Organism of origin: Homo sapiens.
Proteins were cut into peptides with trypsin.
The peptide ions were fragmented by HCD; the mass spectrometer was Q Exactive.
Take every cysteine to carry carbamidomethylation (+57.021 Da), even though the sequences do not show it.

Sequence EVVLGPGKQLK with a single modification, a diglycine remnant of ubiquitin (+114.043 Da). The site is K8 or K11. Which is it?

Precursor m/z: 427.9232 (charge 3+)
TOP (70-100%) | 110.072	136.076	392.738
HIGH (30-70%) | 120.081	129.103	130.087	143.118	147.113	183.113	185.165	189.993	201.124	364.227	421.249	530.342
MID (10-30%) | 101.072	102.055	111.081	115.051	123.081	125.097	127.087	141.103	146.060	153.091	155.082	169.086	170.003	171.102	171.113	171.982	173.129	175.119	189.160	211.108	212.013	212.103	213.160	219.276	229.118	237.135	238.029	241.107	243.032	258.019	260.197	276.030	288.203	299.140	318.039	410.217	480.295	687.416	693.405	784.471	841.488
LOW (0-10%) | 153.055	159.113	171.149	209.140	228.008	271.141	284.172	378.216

Modified at K8: EVVLGPGK(+114.04)QLK. Fits K8, not K11: y1 at 147.113 and y2 at 260.197.

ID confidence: firm
Peak identities:
y1 147.113
y2 260.197
y5 687.416
y6 784.471
y6²⁺ 392.738
y7 841.488
y7²⁺ 421.249
b2 229.118
y1-H2O 129.103
y1-NH3 130.087
b2-H2O 211.108
a1 102.055
a2 201.124
internal-GPG 212.103
Q immonium 101.072